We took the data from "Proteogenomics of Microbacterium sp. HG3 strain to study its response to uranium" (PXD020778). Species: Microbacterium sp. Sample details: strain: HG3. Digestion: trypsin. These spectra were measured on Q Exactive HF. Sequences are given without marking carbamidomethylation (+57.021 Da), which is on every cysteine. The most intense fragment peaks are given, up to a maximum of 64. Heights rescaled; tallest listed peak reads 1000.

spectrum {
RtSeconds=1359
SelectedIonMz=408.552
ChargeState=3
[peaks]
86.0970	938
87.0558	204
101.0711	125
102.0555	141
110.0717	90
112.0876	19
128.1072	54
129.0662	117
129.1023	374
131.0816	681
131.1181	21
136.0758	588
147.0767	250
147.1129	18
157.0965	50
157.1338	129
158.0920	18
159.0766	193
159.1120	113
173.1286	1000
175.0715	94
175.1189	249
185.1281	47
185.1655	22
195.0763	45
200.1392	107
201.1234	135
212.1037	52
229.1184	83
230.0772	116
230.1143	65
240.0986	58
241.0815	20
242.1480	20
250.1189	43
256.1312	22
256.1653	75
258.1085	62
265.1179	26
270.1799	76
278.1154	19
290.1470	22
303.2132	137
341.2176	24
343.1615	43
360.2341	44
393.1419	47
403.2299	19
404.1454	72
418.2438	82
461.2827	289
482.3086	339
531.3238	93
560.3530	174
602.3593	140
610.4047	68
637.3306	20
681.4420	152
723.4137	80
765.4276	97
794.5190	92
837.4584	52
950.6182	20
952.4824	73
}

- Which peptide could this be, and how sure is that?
  SALDNYVTGKR (confidence 0.99)

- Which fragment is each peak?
  175.1189 is y1 +R; 303.2132 is y2 +K; 360.2341 is y3 +G; 461.2827 is y4 +T; 560.3530 is y5 +V; 723.4137 is y6 +Y; 837.4584 is y7 +N; 952.4824 is y8 +D; 159.0766 is b2 +SA; 158.0920 is y1-17; 131.0816 is a2; 157.1338 is internal AL-28; 185.1281 is internal AL; 229.1184 is internal LD; 230.0772 is internal DN; 250.1189 is internal NY-28; 278.1154 is internal NY; 343.1615 is internal LDN; 393.1419 is internal DNY; 86.0970 is imm. L/I; 87.0558 is imm. N; 112.0876 is imm. R-17; 136.0758 is imm. Y
Apparently also in the isolation window: SLQEYALDRK [z=3] - 147.1129 is y1; 201.1234 is b2; 418.2438 is y3; 531.3238 is y4; 602.3593 is y5; 765.4276 is y6